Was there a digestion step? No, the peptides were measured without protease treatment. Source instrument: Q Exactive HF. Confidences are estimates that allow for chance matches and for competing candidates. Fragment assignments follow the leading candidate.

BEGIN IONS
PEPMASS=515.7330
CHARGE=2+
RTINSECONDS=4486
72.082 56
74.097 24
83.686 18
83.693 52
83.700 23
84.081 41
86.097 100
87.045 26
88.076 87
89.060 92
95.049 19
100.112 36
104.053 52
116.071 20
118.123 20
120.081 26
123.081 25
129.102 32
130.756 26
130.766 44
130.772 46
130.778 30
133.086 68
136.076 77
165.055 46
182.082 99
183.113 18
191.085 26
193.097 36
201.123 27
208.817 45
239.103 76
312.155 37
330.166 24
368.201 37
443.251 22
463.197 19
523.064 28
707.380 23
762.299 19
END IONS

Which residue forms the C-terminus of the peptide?
Tyrosine, written Y.

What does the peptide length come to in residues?
Residue count: 9.

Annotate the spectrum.
| m/z | ion |
|---|---|
| 182.082 | y1 |
| 239.103 | y2 |
| 201.123 | b2 |
| 330.166 | b3 |
| 443.251 | b4 |
| 183.113 | b2-H2O |
| 312.155 | b3-H2O |
| 72.082 | immonium V |
| 86.097 | immonium L/I |
| 104.053 | immonium M |
| 136.076 | immonium Y |

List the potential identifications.
VTEIMSMGY (99%)

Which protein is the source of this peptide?
UV excision repair protein RAD23 homolog B (RAD23B, P54727), residues 194 to 202.